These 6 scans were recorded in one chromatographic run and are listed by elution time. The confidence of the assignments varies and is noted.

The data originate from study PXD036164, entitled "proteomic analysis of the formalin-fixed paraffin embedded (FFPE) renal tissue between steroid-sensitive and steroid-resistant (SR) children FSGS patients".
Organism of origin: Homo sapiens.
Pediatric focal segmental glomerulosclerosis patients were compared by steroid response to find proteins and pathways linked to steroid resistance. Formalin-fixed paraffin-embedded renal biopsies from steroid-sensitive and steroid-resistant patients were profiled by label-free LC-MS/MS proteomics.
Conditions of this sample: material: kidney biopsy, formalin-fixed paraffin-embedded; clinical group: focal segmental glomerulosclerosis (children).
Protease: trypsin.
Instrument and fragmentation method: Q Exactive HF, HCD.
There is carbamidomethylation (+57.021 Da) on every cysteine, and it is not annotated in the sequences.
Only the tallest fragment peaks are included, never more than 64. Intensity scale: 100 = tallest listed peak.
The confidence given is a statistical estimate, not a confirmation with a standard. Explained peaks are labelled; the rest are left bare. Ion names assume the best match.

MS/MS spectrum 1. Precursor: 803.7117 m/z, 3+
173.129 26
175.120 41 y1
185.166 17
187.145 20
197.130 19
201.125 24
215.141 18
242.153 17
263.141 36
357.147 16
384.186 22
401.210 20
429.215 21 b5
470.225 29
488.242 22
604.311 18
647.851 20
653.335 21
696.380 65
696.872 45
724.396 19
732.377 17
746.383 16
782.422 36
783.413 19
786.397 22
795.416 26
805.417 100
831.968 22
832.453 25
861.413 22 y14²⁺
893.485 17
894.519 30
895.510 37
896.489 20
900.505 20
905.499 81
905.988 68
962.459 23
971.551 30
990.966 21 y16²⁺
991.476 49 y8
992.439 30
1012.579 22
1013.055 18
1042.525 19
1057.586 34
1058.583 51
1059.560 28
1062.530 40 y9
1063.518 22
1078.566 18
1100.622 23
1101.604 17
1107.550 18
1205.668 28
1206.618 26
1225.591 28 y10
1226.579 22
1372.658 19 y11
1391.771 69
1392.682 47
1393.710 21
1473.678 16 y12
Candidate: AGSNVMQTFTFYASEDKLEN[Deamidated]R
ID confidence: good, 85%
Modified residues: deamidation on N20
Elemental formula: C104H157N27O37S
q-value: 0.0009
Precursor neutral mass: 2408.113 Da

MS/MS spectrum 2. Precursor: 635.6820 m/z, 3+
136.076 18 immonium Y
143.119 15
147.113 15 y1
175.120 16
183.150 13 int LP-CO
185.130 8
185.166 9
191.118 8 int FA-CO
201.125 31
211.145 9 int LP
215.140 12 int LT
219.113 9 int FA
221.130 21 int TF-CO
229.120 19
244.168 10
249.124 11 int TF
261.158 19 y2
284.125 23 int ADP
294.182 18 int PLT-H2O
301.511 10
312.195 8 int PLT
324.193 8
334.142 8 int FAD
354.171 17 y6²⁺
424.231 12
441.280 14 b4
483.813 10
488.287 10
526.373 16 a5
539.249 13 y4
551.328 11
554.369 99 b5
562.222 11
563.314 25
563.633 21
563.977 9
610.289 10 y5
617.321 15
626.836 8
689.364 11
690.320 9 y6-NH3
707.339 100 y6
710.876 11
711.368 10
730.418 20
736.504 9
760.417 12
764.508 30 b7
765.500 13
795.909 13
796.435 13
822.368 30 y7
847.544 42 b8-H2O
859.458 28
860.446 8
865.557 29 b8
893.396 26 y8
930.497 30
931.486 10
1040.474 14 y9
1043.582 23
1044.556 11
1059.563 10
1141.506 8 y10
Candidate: K[Methyl]QGLLPLTFADPADYNK
ID confidence: good, 90%
Modified residues: methylation on K1
Elemental formula: C88H137N21O26
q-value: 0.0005
Precursor neutral mass: 1904.024 Da

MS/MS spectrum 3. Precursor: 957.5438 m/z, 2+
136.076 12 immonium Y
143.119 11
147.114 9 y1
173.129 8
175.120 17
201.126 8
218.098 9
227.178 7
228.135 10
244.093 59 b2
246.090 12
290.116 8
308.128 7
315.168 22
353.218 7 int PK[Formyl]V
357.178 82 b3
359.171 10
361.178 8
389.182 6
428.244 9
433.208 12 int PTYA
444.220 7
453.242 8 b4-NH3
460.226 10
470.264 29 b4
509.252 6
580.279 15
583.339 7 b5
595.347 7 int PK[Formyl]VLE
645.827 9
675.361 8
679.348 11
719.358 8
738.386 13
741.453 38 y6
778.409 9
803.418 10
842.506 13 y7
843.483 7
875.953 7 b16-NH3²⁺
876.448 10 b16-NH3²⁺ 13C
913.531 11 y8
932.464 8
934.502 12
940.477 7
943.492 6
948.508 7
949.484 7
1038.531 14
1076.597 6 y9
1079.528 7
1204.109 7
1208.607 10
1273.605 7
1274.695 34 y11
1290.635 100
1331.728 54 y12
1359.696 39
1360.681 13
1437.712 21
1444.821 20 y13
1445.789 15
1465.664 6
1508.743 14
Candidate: DQLLLGPTYATPK[Formyl]VLEK
ID confidence: good, 85%
Modified residues: formylation on K13
Elemental formula: C88H144N20O27
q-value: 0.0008
Precursor neutral mass: 1913.073 Da

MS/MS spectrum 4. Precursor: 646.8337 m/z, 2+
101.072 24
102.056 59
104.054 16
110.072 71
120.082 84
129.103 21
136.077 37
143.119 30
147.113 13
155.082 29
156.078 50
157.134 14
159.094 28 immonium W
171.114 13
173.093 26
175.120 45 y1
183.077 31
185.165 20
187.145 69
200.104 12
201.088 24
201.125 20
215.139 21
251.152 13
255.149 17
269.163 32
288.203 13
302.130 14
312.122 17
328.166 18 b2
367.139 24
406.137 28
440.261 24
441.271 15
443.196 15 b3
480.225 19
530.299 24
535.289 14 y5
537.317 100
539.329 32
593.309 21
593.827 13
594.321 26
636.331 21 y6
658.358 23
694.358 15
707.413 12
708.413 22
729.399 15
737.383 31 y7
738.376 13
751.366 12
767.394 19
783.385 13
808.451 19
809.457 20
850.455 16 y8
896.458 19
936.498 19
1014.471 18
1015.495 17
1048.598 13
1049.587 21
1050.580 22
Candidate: [Formyl]-LWDLTTGTTTR
ID confidence: tentative, 40%
Precursor neutral mass: 1291.653 Da

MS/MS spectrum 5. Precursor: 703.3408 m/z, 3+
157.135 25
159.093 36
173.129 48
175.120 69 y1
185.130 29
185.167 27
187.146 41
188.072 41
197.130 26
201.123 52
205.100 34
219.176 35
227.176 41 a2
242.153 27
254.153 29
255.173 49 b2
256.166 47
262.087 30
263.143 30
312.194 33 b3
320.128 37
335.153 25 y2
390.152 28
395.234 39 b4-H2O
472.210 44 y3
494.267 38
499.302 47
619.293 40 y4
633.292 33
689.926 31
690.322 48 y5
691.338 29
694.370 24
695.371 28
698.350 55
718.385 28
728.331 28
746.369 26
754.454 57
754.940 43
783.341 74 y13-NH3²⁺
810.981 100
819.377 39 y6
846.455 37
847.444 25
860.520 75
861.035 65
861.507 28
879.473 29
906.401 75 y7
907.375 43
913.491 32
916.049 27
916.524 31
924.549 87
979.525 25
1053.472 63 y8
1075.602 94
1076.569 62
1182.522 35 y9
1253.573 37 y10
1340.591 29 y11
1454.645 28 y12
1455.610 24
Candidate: [Formyl]-IIGTLQNSAEFSEAFHCR
ID confidence: good, 85%
Modified residues: formylation on the N-terminus
Elemental formula: C91H138N26O30S
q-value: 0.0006
Precursor neutral mass: 2107.001 Da

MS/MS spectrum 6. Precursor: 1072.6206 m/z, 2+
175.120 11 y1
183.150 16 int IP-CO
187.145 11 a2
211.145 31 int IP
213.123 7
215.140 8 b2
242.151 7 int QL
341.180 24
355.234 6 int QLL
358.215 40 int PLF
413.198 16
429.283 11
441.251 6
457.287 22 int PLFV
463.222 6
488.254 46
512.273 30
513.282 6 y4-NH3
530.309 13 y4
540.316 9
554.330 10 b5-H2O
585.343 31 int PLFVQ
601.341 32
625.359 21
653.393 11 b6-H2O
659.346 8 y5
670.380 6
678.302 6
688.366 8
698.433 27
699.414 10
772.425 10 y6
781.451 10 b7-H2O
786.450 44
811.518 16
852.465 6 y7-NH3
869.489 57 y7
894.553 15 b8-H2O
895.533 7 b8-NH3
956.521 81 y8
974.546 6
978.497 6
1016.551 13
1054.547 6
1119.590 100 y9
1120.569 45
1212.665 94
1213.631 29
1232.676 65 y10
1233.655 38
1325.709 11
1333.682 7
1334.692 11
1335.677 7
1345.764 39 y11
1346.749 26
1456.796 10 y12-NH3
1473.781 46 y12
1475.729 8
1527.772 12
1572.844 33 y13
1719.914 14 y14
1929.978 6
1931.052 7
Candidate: TIPLFVQLLYSPIENIQR
ID confidence: firm, 99%
Modified residues: none
Elemental formula: C101H162N24O27
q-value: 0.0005
Precursor neutral mass: 2143.227 Da